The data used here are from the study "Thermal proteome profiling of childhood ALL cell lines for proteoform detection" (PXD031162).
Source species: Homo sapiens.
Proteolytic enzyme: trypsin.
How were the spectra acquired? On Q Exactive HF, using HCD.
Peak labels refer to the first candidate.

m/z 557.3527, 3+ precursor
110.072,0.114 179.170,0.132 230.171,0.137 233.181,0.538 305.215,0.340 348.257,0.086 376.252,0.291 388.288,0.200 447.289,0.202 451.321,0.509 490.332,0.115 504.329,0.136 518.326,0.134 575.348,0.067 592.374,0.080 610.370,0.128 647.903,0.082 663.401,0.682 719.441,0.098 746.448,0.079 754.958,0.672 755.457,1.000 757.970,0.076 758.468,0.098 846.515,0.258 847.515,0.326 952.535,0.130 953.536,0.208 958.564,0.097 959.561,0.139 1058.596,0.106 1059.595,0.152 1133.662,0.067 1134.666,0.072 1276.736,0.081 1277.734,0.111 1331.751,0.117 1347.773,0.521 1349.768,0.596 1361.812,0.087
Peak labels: 305.215 [whole tag] | 348.257 [a_1+] | 376.252 [b_1+] | 447.289 [b_2+] | 451.321 [y_1+] | 490.332 [a_3+] | 504.329 [b_5++] | 518.326 [b_3+] | 575.348 [b_4+] | 610.370 [b_7++] | 647.903 [y_7++] | 663.401 [y_3+]
Putative peptide: [TMTpro]-AAAGK[TMTpro]PDK[TMTpro]
Conf.: very high
Other possibilities: none in contention
Formula: C56[13C]21H131N13[15N]6O20
Calculated monoisotopic mass: 1669.0344 Da
Precursor mass error: +1.1 ppm
Explained intensity: 31%
Backbone bonds with an ion: 6 of 7
From protein: E3 ubiquitin-protein ligase CHFR (CHFR, Q96EP1)
Position in protein: 290-297
Protein's organism: Homo sapiens
Precursor neutral mass: 1669.036 Da
Residues whose order the peaks leave open: P6-D7